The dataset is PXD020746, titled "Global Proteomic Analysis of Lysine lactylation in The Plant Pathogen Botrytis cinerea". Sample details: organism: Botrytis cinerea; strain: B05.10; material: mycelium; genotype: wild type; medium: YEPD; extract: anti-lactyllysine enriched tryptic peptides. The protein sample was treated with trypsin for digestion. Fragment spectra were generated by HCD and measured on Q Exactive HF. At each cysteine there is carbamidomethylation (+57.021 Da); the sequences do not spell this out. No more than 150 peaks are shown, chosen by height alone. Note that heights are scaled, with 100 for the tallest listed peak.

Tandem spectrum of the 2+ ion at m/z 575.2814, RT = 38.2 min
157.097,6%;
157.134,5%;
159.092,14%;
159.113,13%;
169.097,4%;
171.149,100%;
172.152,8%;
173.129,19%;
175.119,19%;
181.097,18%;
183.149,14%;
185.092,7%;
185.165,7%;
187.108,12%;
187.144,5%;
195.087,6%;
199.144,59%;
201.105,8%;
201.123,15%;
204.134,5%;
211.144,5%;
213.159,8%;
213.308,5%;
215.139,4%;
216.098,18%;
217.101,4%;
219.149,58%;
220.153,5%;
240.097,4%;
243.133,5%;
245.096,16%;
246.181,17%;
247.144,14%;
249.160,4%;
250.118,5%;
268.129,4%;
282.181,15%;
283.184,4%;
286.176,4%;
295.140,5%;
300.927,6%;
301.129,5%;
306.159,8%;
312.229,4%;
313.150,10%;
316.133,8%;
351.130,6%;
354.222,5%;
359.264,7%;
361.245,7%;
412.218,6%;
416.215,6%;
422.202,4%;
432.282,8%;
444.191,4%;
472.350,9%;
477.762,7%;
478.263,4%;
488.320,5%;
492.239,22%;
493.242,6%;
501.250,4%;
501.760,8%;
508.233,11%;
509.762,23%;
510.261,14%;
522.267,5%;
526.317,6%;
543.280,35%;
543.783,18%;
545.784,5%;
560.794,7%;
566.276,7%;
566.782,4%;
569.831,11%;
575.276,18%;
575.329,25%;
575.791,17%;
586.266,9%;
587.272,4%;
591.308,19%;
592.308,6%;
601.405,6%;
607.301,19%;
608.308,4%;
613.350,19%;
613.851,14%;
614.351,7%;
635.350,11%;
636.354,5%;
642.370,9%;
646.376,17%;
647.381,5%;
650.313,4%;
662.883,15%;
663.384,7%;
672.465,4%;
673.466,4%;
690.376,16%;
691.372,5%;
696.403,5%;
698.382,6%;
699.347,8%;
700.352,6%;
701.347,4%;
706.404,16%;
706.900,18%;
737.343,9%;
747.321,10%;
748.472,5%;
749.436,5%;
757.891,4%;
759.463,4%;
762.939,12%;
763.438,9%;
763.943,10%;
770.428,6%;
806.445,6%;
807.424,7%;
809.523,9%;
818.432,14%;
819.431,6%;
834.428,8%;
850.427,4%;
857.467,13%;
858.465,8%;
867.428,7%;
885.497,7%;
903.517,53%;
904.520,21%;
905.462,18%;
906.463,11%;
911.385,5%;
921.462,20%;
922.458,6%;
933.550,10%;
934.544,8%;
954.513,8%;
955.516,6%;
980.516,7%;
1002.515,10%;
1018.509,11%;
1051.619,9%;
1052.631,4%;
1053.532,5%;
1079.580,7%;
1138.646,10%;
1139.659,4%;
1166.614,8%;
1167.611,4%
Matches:
* M[+15.9949]PSQVVWMR 90%
Chemical formula: C50H80N14O13S2; Intensity explained: 18%; Bonds covered: 8 of 8; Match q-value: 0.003; Neutral mass: 1148.548 Da
Fragment ions: {"175.119": "y1", "306.159": "y2", "492.239": "y3", "591.308": "y4", "690.376": "y5", "818.432": "y6", "905.462": "y7", "1002.515": "y8", "501.760": "y8 2+", "245.096": "b2", "181.097": "b2-CH4SO", "268.129": "b3-CH4SO", "543.280": "precursor-CH4SO 2+", "566.276": "precursor-H2O 2+", "159.092": "imm W", "493.242": "y3 iso1", "543.783": "precursor-CH4SO 2+ iso1", "566.782": "precursor-H2O 2+ iso1", "592.308": "y4 iso1", "819.431": "y6 iso1", "906.463": "y7 iso1"}
Looks chimeric with: GHHGPIWSISFSPDGK, 3+, precursor 574.62. Ions: b2 195.087, y2 204.134, y4 416.215, y6 650.313, y7 737.343, y8 850.427